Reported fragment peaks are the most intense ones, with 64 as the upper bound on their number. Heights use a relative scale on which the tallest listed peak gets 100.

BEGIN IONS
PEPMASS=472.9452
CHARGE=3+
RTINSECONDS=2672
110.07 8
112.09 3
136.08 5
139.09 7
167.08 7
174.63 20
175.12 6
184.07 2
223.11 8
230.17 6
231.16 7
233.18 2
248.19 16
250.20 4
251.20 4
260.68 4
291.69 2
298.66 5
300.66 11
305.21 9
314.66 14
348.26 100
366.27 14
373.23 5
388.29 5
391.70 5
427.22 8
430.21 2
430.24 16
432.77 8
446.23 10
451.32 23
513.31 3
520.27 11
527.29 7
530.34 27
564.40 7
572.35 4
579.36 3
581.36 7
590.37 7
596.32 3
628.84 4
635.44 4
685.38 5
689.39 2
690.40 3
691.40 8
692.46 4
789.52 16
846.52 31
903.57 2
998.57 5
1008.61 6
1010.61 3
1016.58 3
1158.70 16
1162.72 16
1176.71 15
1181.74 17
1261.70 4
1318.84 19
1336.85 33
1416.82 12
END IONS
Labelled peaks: 451.32 [y1] | 564.40 [y2] | 635.44 [y3] | 692.46 [y4] | 789.52 [y5] | 231.16 [b1++] | 314.66 [b2++] | 391.70 [b4++] | 427.22 [b5++] | 530.34 [b2-H3PO4] | 1416.82 [precursor] | 112.09 [imm R-NH3] | 305.21 [whole tag]
Leading candidate: (+304.21)-RS(+79.97)PGAIK(+304.21) [very high]
Precursor error: -0.7 ppm; Matched intensity: 21%; Bond coverage: 6 of 6; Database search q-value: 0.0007; Protein match: SH3-containing GRB2-like protein 3-interacting protein 1 (Sgip1, P0DJJ3); Organism: Rattus norvegicus

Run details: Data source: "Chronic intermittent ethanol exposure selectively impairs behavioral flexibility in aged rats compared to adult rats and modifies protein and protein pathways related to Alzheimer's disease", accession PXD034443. Sample from Rattus norvegicus. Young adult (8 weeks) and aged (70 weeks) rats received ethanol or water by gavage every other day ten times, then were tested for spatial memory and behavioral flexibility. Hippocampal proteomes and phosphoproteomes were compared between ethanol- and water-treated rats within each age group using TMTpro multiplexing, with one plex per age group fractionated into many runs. Experimental condition: material: hippocampus; time: aged (70 weeks old at start); extract: phosphopeptide enrichment; tmt mix: ethanol gavage and water gavage rats; fraction: 5. The peptides come from proteins digested with trypsin. MS used: Q Exactive HF.